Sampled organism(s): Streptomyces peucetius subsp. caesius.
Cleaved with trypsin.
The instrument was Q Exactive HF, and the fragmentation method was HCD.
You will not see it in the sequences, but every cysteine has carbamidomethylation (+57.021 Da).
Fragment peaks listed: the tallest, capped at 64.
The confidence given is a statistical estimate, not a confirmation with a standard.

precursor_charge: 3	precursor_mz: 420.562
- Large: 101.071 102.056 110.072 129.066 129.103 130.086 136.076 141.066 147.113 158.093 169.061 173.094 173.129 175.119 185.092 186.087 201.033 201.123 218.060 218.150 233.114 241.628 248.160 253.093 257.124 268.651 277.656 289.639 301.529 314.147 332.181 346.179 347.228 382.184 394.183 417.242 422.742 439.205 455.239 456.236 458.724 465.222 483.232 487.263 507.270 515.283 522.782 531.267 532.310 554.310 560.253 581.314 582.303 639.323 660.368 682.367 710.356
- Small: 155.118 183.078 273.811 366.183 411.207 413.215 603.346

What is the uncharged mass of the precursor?
1258.664 Da, where the mass equals 3 times (m/z − 1.00728).

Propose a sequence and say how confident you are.
EGGRTVGAGQVTK, probability 99%

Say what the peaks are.
- 101.071: Imm-Q
- 102.056: a(1)
- 129.103: y(1)-H2O
- 130.086: y(1)-NH3
- 147.113: y(1)
- 169.061: b(2)-H2O
- 186.087: internal GAG
- 248.160: y(2)
- 257.124: internal AGQ
- 314.147: internal GAGQ
- 347.228: y(3)
- 382.184: b(4)-H2O
- 483.232: b(5)-H2O
- 515.283: y(5)-NH3
- 532.310: y(5)
- 582.303: b(6)-H2O
- 603.346: y(6)
- 639.323: b(7)-H2O
- 660.368: y(7)
- 710.356: b(8)-H2O

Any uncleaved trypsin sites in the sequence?
1, C-terminal to R4.

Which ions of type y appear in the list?
y1, y2, y3, y5, y6 and y7.

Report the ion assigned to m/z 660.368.
The ion y(7) gives the peak at m/z 660.368; it corresponds to the last 7 residues (GAGQVTK), charge 1+.

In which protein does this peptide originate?
Elongation factor Tu (tuf, A0ABY6ICY7), residues 382 to 394.